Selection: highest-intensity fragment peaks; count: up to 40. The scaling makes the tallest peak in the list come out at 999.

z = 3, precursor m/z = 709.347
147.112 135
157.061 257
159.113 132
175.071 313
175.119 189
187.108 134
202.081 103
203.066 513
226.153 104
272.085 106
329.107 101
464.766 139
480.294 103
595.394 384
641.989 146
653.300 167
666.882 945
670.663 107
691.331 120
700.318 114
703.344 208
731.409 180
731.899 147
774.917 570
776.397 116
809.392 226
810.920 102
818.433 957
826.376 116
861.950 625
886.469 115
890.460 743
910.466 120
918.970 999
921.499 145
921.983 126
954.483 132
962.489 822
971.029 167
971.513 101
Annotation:
175.119  y1
595.394  y5
480.294  y8^2+
666.882  y11^2+
774.917  y13^2+
818.433  y14^2+
861.950  y15^2+
890.460  y16^2+
918.970  y17^2+
962.489  y18^2+
203.066  b2
910.466  y17-NH3^2+
272.085  b3-H2O
329.107  b4-H2O
175.071  a2
703.344  precursor-H2O^3+
202.081  internal-SGG
Putative peptide: SDSGGSSSEPFERHAPPLLR - 99%
Modifications: none | Chemical formula: C90H140N28O32 | Explained intensity: 71% | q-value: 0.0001 | Measured neutral mass: 2125.019 Da

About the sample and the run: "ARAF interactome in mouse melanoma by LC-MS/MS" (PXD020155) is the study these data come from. Organism: Mus musculus. Recorded for this sample: strain: NRAS-mutated mouse melanoma cells; material: cultured melanoma cells; medium: HAM F-12 with 10% fetal bovine serum; extract: anti-ARAF immunoprecipitation, on-bead tryptic digest. enzyme=trypsin. Acquisition details: instrument Q Exactive HF-X, fragmentation HCD.